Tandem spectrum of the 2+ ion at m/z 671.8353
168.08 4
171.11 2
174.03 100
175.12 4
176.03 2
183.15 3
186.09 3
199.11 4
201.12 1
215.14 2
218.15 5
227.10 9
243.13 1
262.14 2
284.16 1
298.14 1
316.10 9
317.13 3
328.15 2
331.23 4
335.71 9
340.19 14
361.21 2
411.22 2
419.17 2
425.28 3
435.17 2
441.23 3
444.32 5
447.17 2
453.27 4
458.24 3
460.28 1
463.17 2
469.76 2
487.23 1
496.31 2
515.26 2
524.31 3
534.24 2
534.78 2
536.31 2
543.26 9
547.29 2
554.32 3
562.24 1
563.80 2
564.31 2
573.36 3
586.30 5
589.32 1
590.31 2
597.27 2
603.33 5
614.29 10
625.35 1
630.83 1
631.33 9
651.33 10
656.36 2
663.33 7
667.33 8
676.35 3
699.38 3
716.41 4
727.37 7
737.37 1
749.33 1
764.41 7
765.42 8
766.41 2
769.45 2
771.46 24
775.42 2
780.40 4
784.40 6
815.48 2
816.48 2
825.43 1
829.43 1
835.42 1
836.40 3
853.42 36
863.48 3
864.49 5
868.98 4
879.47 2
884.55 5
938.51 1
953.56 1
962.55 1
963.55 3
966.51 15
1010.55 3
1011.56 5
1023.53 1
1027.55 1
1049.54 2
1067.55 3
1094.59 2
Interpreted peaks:
ion	m/z
y(1)	175.12
y(5)	651.33
y(6)	764.41
y(7)	863.48
y(8)	1010.55
b(2)	186.09
b(2)-H2O	168.08
b(3)-NH3	316.10
b(4)-NH3	463.17
b(5)-CH4SO	515.26
b(5)-NH3	562.24
p-NH3(2+)	663.33
Peptide call: QGM(ox)FVLPFMTR
P(correct): 90%
Modified residues: oxidation on M3
Molecular formula: C61H95N15O15S2
Calculated mass: 1341.6573 Da
Mass error: -1.0 ppm
Explained intensity: 11%
Protein match: Photosystem II CP47 reaction center protein (psbB, P37255)
Position in protein: 58-68
Residues the ladder does not order: Q1-G2, P7-T10

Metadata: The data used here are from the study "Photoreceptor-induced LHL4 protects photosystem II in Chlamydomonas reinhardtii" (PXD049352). Organism: Chlamydomonas reinhardtii. Protein digestion was performed with trypsin. Analysis was carried out on Orbitrap Exploris 480.